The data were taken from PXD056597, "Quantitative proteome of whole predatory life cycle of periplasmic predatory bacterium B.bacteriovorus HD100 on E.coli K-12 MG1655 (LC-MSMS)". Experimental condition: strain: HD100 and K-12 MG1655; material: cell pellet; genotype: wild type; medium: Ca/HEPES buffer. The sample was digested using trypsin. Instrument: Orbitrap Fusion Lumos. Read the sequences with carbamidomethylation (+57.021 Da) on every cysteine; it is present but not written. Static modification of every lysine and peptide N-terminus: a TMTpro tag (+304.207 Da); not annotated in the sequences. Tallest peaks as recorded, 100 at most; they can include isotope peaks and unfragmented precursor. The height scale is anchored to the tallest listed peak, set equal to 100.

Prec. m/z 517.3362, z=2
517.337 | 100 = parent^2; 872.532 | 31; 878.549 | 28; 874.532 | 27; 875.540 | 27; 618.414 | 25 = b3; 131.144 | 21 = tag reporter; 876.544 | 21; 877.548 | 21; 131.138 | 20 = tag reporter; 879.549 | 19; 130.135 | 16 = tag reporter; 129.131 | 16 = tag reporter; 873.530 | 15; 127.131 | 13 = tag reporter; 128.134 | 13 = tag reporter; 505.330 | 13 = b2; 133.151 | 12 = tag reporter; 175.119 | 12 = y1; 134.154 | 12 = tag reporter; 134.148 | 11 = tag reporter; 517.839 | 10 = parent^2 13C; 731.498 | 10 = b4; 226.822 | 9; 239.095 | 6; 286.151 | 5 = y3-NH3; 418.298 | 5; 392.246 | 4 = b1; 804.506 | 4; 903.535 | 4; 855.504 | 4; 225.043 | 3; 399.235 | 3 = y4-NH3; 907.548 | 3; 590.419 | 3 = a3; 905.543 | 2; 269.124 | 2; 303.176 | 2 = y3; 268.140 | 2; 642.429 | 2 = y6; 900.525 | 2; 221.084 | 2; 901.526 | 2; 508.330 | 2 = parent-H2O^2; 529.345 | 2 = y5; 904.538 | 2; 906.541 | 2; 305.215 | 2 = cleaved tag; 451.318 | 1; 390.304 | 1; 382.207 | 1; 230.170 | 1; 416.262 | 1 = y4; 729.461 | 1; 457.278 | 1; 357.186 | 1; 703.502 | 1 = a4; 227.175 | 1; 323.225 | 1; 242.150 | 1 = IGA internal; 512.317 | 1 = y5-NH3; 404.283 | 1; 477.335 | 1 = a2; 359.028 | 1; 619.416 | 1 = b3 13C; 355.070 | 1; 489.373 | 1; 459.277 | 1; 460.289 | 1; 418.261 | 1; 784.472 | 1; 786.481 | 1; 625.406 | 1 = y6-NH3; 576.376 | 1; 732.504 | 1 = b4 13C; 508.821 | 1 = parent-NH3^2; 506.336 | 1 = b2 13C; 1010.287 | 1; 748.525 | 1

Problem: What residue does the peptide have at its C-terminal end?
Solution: Arginine (R)

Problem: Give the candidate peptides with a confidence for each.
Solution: SILIGAR, 95%

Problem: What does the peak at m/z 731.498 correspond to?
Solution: The identity of the m/z 731.498 peak is b4: the first 4 residues (SILI), charge 1+.

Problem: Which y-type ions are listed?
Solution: y1, y3, y4, y5 and y6.

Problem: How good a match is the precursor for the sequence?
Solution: The expected m/z is 517.3381, making the error -3.6 ppm.

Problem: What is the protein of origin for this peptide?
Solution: Replication restart protein PriA (priA, Q6MGZ0), residues 227 to 233.